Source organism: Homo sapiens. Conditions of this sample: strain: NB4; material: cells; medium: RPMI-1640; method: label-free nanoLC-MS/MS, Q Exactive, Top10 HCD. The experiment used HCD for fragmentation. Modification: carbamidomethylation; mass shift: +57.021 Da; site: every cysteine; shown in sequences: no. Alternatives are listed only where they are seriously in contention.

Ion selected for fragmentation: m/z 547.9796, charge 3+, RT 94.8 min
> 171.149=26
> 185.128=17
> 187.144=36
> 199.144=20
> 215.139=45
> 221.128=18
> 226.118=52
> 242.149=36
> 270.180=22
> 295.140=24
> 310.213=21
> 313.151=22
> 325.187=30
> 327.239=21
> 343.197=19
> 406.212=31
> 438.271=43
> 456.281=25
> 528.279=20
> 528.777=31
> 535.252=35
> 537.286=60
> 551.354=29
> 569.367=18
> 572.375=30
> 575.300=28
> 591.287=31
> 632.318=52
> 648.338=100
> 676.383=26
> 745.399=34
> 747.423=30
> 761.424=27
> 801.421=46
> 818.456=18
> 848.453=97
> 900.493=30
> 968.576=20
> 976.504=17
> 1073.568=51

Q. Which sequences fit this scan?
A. ITIAGIPQSIIECVK - 0.99

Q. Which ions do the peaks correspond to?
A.
y3	406.21
y4	535.25
y5	648.34
y6	761.42
y7	848.45
y8	976.50
y9	1073.57
y9^2	537.29
b2	215.14
b5	456.28
b6	569.37
y9-18^2	528.28
y9-17^2	528.78
b3-18	310.21
b5-18	438.27
b6-18	551.35
a2	187.14
internal IA	185.13
internal PQ	226.12
internal IAG	242.15
internal PQS-18	295.14
internal PQS	313.15
internal TIAG	343.20

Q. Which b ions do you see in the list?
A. b2, b5 and b6.

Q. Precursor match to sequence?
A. The expected m/z is 547.9797, making the error -0.1 ppm.

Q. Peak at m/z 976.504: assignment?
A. m/z 976.504 = y8; the last 8 residues (QSIIECVK), charge 1+.

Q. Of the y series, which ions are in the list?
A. y3, y4, y5, y6, y7, y8 and y9.